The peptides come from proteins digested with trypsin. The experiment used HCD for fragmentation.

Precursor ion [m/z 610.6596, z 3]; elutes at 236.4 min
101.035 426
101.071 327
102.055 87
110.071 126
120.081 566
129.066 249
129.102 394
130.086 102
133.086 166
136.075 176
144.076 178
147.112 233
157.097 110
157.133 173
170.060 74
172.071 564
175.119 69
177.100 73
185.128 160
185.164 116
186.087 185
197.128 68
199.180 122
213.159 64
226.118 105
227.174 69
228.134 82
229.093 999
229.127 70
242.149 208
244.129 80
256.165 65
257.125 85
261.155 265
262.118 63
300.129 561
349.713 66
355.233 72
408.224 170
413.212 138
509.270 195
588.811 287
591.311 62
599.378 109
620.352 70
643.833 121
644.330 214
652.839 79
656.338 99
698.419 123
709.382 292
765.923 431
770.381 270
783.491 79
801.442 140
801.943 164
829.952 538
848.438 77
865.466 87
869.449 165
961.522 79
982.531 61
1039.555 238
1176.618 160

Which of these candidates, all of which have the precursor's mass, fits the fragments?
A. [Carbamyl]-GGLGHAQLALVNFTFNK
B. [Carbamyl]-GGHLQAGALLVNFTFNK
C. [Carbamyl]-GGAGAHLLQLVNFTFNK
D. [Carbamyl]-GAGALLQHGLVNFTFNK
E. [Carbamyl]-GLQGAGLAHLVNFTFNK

Selected: D, [Carbamyl]-GAGALLQHGLVNFTFNK. For the b and y ions, the match counts are 12 for A, 12 for B, 14 for C, 24 for D and 12 for E.

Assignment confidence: firm, 99%
Matched peaks:
229.093 b3
120.081 imm F
172.071 b2
300.129 b4
829.952 y15++
765.923 y13++
101.035 b1
129.102 y1-H2O
101.071 imm Q
709.382 y12++
588.811 y10++
770.381 y6
261.155 y2
129.066 internal AG
1039.555 y9
147.112 y1
644.330 y11-NH3++
242.149 internal LQ
509.270 y4
144.076 a2
157.133 internal AL-CO
408.224 y3
869.449 y7
801.943 y14++ isotope
185.128 internal AL
1176.618 y10
801.442 y14++
413.212 b5
110.071 imm H
199.180 internal LL-CO
643.833 y11-H2O++
185.164 internal LV-CO
130.086 y1-NH3
656.338 y5
865.466 y16++
244.129 y2-NH3
961.522 b10
652.839 y11++
848.438 b9
355.233 internal LLQ
227.174 internal LL
213.159 internal LV
262.118 internal NF
982.531 y8